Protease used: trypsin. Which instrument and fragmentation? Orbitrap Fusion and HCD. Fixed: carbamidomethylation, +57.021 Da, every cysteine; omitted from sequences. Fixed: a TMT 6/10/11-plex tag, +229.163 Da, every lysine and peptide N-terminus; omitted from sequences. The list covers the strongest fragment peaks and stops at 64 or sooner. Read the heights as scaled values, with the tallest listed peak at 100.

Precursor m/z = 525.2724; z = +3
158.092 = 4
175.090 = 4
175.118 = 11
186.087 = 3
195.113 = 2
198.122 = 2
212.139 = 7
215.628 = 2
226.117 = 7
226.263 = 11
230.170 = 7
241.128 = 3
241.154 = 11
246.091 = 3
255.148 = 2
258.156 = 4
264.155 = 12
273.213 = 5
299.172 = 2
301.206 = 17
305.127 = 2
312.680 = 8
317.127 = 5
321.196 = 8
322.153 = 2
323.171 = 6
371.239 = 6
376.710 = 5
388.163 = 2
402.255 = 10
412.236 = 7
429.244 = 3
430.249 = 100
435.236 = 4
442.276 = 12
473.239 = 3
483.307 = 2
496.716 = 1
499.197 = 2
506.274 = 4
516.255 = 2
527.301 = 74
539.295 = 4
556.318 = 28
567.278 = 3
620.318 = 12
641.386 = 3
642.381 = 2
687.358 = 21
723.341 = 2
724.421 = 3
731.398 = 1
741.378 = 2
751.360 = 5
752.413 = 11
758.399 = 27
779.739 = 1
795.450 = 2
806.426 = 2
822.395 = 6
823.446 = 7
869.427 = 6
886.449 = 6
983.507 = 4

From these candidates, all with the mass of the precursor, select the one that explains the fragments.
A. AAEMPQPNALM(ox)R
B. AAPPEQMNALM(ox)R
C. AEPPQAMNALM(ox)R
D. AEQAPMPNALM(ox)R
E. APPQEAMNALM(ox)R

(C)
Matched b and y ion counts: 6 for A, 8 for B, 12 for C, 8 for D and 10 for E.

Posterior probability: 99%
Assigned peaks: 175.118 (y1 +R), 322.153 (y2 +M(ox)), 435.236 (y3 +L), 506.274 (y4 +A), 620.318 (y5 +N), 751.360 (y6 +M), 822.395 (y7 +A), 301.206 (b1 +A), 430.249 (b2 +E), 527.301 (b3 +P), 752.413 (b5 +PQ), 823.446 (b6 +A), 158.092 (y1-NH3), 258.156 (y2-CH4SO), 305.127 (y2-NH3), 371.239 (y3-CH4SO), 442.276 (y4-CH4SO), 556.318 (y5-CH4SO), 687.358 (y6-CH4SO), 758.399 (y7-CH4SO), 886.449 (y8-CH4SO), 983.507 (y9-CH4SO), 412.236 (b2-H2O), 806.426 (b6-NH3), 273.213 (a1), 402.255 (a2), 724.421 (a5), 795.450 (a6), 186.087 (int NA), 195.113 (int PP), 198.122 (int PQ-CO), 226.117 (int PQ), 246.091 (int MN), 299.172 (int NAL), 317.127 (int AMN), 323.171 (int PPQ), 388.163 (int AMNA), 230.170 (cleaved tag)